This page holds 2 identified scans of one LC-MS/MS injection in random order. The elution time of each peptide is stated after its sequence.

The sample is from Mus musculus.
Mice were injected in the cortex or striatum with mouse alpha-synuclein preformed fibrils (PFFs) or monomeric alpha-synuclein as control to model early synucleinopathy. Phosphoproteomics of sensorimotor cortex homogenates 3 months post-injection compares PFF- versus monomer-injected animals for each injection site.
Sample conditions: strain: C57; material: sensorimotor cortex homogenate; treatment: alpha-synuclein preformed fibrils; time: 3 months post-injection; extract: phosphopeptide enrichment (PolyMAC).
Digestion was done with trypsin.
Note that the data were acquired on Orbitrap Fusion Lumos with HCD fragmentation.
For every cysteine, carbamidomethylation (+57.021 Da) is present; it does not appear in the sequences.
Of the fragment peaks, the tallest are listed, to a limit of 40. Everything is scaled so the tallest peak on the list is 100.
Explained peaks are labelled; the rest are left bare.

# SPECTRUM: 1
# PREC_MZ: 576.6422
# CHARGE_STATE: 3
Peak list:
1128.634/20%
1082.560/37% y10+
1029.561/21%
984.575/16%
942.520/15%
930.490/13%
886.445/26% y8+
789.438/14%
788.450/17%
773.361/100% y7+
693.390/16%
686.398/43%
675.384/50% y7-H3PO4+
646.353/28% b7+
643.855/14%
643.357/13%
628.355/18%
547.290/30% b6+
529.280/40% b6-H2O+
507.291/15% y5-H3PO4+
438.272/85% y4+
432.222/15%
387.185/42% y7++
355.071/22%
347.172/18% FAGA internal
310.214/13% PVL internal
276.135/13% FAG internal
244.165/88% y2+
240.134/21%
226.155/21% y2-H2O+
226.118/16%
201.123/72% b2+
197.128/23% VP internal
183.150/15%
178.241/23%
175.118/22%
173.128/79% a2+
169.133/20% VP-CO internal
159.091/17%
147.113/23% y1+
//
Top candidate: TVFAGAVPVLPAS(+79.97)PPPK, probability 0.99
tR = 77.2 min

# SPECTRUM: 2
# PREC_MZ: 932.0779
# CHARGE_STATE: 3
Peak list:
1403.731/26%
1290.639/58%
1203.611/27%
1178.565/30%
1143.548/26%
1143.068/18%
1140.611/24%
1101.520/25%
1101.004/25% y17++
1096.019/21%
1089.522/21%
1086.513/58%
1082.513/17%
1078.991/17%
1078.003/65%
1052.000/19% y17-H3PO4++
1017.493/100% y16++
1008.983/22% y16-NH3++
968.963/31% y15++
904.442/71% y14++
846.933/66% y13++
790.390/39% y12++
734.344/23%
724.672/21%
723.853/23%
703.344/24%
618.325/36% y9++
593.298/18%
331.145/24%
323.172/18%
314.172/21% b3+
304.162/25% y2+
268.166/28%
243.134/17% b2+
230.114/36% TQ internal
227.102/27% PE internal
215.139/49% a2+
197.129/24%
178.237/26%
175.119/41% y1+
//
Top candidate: ELALS(+79.97)S(+79.97)PEDLTQDFEELKREER, probability 0.99
Looks chimeric with: AVCMLSNTTAIAEAWAR, 2+, precursor 932.96. Ions: 331.145 (b3+); 1203.611 (y11+); 1290.639 (y12+); 1403.731 (y13+)
tR = 91.3 min